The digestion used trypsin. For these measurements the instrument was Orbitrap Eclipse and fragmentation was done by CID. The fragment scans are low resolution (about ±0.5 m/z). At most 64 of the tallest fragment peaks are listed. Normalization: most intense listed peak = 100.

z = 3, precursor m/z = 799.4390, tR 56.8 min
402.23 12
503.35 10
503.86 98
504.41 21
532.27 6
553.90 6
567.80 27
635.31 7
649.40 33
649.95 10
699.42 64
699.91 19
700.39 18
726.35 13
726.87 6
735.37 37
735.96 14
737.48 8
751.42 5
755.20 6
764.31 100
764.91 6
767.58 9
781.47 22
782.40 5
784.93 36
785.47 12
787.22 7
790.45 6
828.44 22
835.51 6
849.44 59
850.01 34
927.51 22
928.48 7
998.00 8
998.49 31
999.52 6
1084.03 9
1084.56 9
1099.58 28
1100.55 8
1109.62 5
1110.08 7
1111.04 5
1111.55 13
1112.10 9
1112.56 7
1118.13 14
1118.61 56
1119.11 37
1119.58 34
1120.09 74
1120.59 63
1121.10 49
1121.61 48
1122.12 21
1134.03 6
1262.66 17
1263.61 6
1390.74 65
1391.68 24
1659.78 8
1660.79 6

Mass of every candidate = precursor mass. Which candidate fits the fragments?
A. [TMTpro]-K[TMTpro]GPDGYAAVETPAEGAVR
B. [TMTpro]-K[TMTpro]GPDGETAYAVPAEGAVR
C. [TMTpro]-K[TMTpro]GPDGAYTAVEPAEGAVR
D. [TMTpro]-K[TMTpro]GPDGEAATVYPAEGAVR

C
For the b and y ions, the match counts are 12 for A, 11 for B, 20 for C and 14 for D.

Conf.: near certain, 99%
Peaks accounted for: 402.23 y4 | 699.42 y7 | 828.44 y8 | 927.51 y9 | 1099.58 y11 | 1262.66 y12 | 1390.74 y14 | 1659.78 y17 | 737.48 b1 | 503.86 b4 2+ | 532.27 b5 2+ | 567.80 b6 2+ | 649.40 b7 2+ | 699.91 b8 2+ | 735.37 b9 2+ | 784.93 b10 2+ | 849.44 b11 2+ | 998.00 b14 2+ | 1111.55 b17 2+ | 726.35 b9-H2O 2+ | 928.48 y9 isotope | 1100.55 y11 isotope | 1263.61 y12 isotope | 1391.68 y14 isotope | 1660.79 y17 isotope